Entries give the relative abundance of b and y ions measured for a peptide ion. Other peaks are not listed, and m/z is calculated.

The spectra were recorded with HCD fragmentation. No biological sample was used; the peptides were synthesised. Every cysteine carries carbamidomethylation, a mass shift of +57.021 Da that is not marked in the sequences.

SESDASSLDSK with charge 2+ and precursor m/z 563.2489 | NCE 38
147.113[23] = y1; 217.082[100] = b2
234.145[87] = y2; 304.114[7] = b3
349.172[54] = y3; 419.141[4] = b4
462.256[25] = y4; 549.288[37] = y5
636.320[49] = y6; 707.357[41] = y7
822.384[21] = y8; 909.416[59] = y9

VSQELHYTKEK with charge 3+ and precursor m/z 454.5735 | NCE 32
147.113[17] = y1; 187.108[11] = b2
276.155[13] = y2; 334.684[1] = y5++
347.680[1] = b6++; 403.214[12] = y6++
404.250[7] = y3; 444.209[1] = b4
459.756[6] = y7++; 505.298[17] = y4
524.277[9] = y8++; 588.306[7] = y9++
608.304[1] = b10++; 631.822[100] = y10++
668.361[31] = y5; 805.420[28] = y6
918.504[16] = y7; 1047.547[16] = y8

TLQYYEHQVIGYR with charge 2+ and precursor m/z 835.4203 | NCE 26
175.119[10] = y1; 215.139[20] = b2
338.182[4] = y2; 343.198[43] = b3
395.204[41] = y3; 436.741[3] = y7++
506.261[18] = b4; 508.288[23] = y4
582.793[14] = y9++; 607.356[18] = y5
664.325[51] = y10++; 669.324[7] = b5
728.354[100] = y11++; 735.415[36] = y6
784.896[19] = y12++; 798.367[8] = b6
872.474[69] = y7; 935.426[12] = b7
1001.516[53] = y8; 1063.484[18] = b8
1162.553[18] = b9; 1164.580[71] = y9
1275.637[22] = b10; 1327.643[62] = y10
1455.702[21] = y11; 1495.722[11] = b12

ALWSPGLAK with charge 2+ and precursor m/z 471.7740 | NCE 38
147.113[39] = y1; 185.128[16] = b2
218.150[34] = y2; 243.158[5] = y5++
331.234[11] = y3; 388.255[14] = y4
458.240[2] = b4; 485.308[100] = y5
572.340[40] = y6; 612.314[3] = b6
758.420[13] = y7

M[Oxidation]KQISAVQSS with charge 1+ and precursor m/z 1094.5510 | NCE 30
276.138[51] = b2; 321.140[17] = y3
404.196[78] = b3; 517.280[67] = b4
604.312[27] = b5; 675.349[53] = b6
691.362[18] = y7; 774.418[100] = b7
902.476[41] = b8; 989.508[19] = b9

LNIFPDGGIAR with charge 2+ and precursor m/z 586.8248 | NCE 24
175.119[1] = y1; 228.134[56] = b2
246.156[1] = y2; 341.218[45] = b3
343.185[8] = y7++; 359.240[1] = y3
416.262[1] = y4; 416.719[7] = y8++
473.283[5] = y5; 488.287[11] = b4
530.283[2] = y10++; 585.340[1] = b5
588.310[2] = y6; 685.363[100] = y7
700.366[1] = b6; 757.388[1] = b7
814.409[1] = b8; 832.431[39] = y8
927.493[1] = b9; 945.515[15] = y9
998.531[1] = b10; 1059.558[1] = y10

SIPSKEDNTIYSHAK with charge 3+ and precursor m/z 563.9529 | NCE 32
147.113[3] = y1; 201.123[16] = b2
218.150[6] = y2; 303.156[3] = y5++
355.209[7] = y3; 359.698[1] = y6++
410.222[1] = y7++; 442.241[16] = y4
589.278[1] = y10++; 605.304[47] = y5
653.325[16] = y11++; 696.841[18] = y12++
718.388[13] = y6; 736.854[13] = b13++
745.368[100] = y13++; 819.436[5] = y7
933.479[7] = y8; 972.463[2] = b9
1048.506[10] = y9; 1177.548[11] = y10
1305.643[2] = y11; 1392.675[1] = y12

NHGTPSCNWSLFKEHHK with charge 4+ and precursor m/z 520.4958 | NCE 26
147.113[11] = y1; 252.109[18] = b2
254.119[13] = b5++; 284.172[8] = y2
297.635[20] = b6++; 309.131[3] = b3
410.178[87] = b4; 413.222[3] = y6++
421.231[8] = y3; 442.563[3] = y10+++
469.764[8] = y7++; 495.907[12] = y11+++
507.231[8] = b5; 513.280[68] = y8++
550.273[7] = y4; 557.268[18] = y13+++
594.263[24] = b6; 606.320[60] = y9++
644.957[3] = b16+++; 663.341[100] = y10++
678.368[3] = y5; 743.356[75] = y11++
754.294[9] = b7; 786.872[26] = y12++
825.437[10] = y6; 868.337[11] = b8
938.521[2] = y7; 1025.553[7] = y8

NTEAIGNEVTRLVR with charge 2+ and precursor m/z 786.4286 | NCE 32
175.119[100] = y1; 216.098[64] = b2
274.187[10] = y2; 345.140[35] = b3
387.271[14] = y3; 416.178[67] = b4
436.769[2] = y7++; 493.791[5] = y8++
522.301[14] = y9++; 529.262[12] = b5
543.373[2] = y4; 578.844[16] = y10++
593.297[7] = b11++; 614.362[98] = y11++
678.883[25] = y12++; 729.407[20] = y13++
743.489[12] = y6; 829.369[5] = b8
872.531[3] = y7; 986.574[5] = y8
1043.596[28] = y9; 1156.680[11] = y10
1185.586[11] = b11; 1227.717[12] = y11
1298.670[10] = b12; 1356.759[2] = y12
1397.738[43] = b13

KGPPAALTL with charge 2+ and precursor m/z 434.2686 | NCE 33
132.102[76] = y1; 186.124[4] = b2
190.618[1] = b4++; 233.150[78] = y2
261.655[2] = b6++; 283.176[6] = b3
368.721[4] = b8++; 380.229[1] = b4
451.266[24] = b5; 522.303[100] = b6
635.388[96] = b7; 682.413[1] = y7
736.435[29] = b8

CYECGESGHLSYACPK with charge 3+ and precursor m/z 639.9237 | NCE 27
147.113[11] = y1; 244.166[22] = y2
324.101[34] = b2; 404.196[8] = y3
453.144[19] = b3; 516.750[8] = y9++
540.679[9] = b9++; 560.266[21] = y10++
653.298[44] = y12++; 725.329[35] = y6
733.314[77] = y13++; 797.835[100] = y14++
838.413[18] = y7; 879.367[27] = y15++

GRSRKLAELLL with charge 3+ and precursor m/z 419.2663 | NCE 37
132.102[26] = y1; 214.130[2] = b2
229.135[1] = b4++; 245.186[4] = y2
293.183[2] = b5++; 301.162[1] = b3
349.725[1] = b6++; 385.243[8] = b7++
449.764[100] = b8++; 457.263[2] = b4
506.307[45] = b9++; 562.849[12] = b10++
585.358[1] = b5; 698.442[1] = b6
769.479[1] = b7; 898.522[4] = b8
1011.606[1] = b9